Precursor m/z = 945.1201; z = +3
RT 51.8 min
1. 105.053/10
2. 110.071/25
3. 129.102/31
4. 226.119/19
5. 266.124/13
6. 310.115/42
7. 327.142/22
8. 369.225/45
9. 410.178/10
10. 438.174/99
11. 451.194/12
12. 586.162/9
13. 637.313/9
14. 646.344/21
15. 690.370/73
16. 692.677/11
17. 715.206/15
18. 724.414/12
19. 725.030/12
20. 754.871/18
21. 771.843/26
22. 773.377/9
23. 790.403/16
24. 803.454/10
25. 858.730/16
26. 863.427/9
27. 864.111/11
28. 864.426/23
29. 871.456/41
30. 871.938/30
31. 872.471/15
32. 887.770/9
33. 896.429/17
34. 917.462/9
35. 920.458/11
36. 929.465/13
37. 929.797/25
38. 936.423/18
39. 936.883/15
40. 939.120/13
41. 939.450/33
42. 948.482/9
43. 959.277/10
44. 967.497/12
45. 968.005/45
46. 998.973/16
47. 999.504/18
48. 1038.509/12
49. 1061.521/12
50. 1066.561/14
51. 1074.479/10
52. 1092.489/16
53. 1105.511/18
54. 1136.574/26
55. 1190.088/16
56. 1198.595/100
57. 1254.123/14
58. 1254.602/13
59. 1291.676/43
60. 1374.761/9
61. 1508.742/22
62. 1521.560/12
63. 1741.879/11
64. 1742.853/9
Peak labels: 724.414 -> y7, 967.497 -> y9, 1066.561 -> y10, 1291.676 -> y12, 646.344 -> y12++, 1741.879 -> y16, 1198.595 -> y22++, 887.770 -> y24+++, 310.115 -> b3, 438.174 -> b4, 1092.489 -> b10, 771.843 -> b14++, 129.102 -> y1-H2O, 1190.088 -> y22-NH3++, 1074.479 -> b10-H2O, 410.178 -> a4, 939.120 -> parent-H2O+++, 939.450 -> parent-NH3+++, 451.194 -> internal PTHD, 110.071 -> immonium H
ID: DGHQPGWQSVPTHDPQVQDAANHAIK [fairly high]
Molecular formula: C122H181N39O40
Calculated monoisotopic mass: 2832.3328 Da
Share of listed intensity explained: 41%
Bonds covered: 8 of 25
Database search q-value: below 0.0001
Residues whose order the peaks leave open: D1-G2, P5-V10, P11-D14, P15-Q16, Q18-D19, A20-K26

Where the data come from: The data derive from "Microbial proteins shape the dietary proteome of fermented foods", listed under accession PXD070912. Recorded for this sample: material: tempeh; extract: SDS lysate, S-Trap tryptic peptides. Digestion of the proteins employed trypsin. Data were collected with HCD fragmentation on Orbitrap Exploris 480.